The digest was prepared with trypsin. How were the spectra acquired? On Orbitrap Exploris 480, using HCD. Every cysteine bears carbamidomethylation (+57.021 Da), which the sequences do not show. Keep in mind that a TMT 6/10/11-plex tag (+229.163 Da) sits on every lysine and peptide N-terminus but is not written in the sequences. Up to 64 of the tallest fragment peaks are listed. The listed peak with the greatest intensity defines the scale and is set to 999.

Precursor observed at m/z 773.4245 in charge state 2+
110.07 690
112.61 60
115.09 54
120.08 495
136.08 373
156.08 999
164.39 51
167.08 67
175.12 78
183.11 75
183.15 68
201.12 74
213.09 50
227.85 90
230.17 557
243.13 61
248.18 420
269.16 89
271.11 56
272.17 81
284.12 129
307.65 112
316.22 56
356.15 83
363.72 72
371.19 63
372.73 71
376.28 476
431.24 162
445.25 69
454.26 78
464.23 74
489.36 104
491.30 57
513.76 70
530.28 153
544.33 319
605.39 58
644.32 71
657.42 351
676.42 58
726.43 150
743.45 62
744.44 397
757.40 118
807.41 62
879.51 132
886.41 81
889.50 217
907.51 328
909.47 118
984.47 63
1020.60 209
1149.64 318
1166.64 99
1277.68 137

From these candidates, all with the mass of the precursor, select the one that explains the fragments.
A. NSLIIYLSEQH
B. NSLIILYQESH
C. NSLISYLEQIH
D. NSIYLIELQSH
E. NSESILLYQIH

NSLISYLEQIH, candidate C.

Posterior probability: 0.99
Fragment ions: 156.08 -> y1; 269.16 -> y2; 431.24 -> b2; 544.33 -> b3; 657.42 -> b4; 744.44 -> b5; 907.51 -> b6; 1020.60 -> b7; 1149.64 -> b8; 1277.68 -> b9; 726.43 -> b5-H2O; 889.50 -> b6-H2O; 316.22 -> a1; 879.51 -> a6; 183.11 -> int. SL-H2O; 201.12 -> int. SL; 243.13 -> int. LE; 371.19 -> int. LEQ; 110.07 -> Imm-H; 136.08 -> Imm-Y; 230.17 -> intact tag